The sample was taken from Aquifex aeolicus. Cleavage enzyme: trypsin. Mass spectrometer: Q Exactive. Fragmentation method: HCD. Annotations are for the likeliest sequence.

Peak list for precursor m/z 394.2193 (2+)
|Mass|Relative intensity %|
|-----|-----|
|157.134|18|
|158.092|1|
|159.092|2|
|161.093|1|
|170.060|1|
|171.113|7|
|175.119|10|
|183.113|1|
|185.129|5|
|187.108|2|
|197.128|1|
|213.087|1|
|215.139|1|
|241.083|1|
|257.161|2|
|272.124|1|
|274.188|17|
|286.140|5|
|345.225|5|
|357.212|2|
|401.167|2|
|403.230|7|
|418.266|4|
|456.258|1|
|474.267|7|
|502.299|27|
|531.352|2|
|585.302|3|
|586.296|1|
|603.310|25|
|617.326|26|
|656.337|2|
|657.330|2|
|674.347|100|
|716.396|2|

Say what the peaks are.
175.119 [y1], 274.188 [y2], 403.230 [y3], 502.299 [y4], 617.326 [y5], 674.347 [y6], 171.113 [b2], 286.140 [b3], 158.092 [y1-NH3], 257.161 [y2-NH3], 656.337 [y6-H2O], 272.124 [int. GDV], 401.167 [int. GDVE]

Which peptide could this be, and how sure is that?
{"IGDVEVR": "very high"}